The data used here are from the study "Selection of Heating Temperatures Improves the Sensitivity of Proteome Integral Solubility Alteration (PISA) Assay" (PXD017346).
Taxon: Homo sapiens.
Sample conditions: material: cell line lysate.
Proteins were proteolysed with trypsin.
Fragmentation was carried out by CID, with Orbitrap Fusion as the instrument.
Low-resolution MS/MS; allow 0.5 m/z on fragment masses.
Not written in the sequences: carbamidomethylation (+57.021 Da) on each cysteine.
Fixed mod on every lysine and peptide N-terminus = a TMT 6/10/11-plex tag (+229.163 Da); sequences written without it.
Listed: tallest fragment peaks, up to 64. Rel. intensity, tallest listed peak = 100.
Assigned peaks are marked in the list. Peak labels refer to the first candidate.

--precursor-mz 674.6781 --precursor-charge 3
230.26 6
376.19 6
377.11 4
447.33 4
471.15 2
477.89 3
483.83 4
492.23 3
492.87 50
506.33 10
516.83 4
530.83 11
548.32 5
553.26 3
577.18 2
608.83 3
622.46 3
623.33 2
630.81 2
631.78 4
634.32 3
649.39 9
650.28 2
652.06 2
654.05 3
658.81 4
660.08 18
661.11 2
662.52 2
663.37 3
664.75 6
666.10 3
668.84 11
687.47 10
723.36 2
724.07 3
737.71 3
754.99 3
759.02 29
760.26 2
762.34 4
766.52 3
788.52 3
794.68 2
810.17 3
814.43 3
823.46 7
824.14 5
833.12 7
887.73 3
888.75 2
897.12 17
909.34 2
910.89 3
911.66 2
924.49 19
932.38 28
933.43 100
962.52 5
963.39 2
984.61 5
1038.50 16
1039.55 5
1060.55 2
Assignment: not identified
Precursor neutral mass: 2021.012 Da